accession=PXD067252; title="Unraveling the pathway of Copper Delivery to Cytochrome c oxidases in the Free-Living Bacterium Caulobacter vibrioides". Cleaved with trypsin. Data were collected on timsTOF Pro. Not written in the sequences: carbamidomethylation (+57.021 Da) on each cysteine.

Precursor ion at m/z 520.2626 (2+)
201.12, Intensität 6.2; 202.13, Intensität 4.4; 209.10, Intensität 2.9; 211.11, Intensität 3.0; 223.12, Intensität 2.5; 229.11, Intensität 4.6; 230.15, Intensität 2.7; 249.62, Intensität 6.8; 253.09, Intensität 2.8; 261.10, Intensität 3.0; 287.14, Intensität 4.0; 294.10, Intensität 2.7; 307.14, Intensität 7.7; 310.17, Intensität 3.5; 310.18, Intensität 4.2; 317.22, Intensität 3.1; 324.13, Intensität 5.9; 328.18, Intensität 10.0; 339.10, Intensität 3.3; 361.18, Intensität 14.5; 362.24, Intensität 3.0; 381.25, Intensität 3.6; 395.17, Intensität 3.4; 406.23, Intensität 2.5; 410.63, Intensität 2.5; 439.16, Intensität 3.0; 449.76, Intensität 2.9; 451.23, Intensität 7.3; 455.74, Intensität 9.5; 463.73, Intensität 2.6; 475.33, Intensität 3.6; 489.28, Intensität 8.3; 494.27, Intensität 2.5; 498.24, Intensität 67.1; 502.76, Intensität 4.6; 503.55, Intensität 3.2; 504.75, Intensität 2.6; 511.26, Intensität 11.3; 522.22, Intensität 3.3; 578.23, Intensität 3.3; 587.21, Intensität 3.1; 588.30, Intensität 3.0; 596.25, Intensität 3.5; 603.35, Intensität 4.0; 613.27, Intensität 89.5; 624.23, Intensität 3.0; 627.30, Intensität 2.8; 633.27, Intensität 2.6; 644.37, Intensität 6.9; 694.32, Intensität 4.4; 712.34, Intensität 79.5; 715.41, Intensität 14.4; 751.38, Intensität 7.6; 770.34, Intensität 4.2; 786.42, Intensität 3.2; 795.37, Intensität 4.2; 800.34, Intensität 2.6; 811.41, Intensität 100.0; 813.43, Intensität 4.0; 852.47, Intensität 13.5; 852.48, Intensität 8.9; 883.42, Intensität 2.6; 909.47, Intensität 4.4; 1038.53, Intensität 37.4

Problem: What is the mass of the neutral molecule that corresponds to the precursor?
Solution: First m/z − 1.00728, then × 2: 1038.511 Da.

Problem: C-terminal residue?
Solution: Arginine, i.e. R.

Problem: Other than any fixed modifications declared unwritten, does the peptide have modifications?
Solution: No, there is none to report.

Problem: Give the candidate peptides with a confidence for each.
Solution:
- EVVVDHADR, very strong

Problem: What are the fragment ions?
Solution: a2 201.12, HA internal 209.10, b2-18 211.11, y4^2 249.62, DH internal 253.09, y5^2 307.14, b3-18 310.18, DHA internal 324.13, b3 328.18, y3 361.18, VVDH internal 451.23, y8^2 455.74, y4 498.24, parent-18^2 511.26, y5 613.27, y6-18 694.32, y6 712.34, y7 811.41

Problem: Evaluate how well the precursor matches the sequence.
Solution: The theoretical m/z is 520.2620, which gives an error of +1.2 ppm.